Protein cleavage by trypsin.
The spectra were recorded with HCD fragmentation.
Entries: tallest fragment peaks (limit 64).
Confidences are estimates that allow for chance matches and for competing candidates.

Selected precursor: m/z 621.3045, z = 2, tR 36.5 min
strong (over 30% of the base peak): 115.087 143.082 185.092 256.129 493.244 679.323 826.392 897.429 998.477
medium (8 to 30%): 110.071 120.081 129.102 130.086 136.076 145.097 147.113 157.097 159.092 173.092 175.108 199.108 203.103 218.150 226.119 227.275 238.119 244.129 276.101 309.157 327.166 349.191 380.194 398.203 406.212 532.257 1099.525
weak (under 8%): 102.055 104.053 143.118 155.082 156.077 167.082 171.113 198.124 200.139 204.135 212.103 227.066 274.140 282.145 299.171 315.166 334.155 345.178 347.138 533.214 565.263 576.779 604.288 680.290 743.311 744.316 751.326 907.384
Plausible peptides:
* AATTAFWSGMAK (confidence 99%)
Modified residues: none
Error: +2.7 ppm
Intensity explained: 79%
Bond coverage: 10 of 11
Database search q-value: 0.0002
Precursor neutral mass: 1240.594 Da
Annotation: 104.053 M immonium | 115.087 a2+ | 120.081 F immonium | 129.102 y1-H2O+ | 130.086 y1-NH3+ | 143.082 b2+ | 145.097 AT-CO internal | 147.113 y1+ | 155.082 AT-H2O internal | 159.092 W immonium | 173.092 AT internal | 175.108 TT-CO internal | 185.092 TT-H2O internal | 200.139 y2-H2O+ | 203.103 TT internal | 218.150 y2+ | 226.119 b3-H2O+ | 244.129 b3+ | 256.129 ATT-H2O internal | 274.140 ATT internal | 276.101 SGM internal | 327.166 b4-H2O+ | 334.155 FW internal | 345.178 b4+ | 347.138 SGMA internal | 349.191 y3+ | 398.203 b5-H2O+ | 406.212 y4+ | 493.244 y5+ | 576.779 y11-H2O++ | 679.323 y6+ | 826.392 y7+ | 897.429 y8+ | 998.477 y9+ | 1099.525 y10+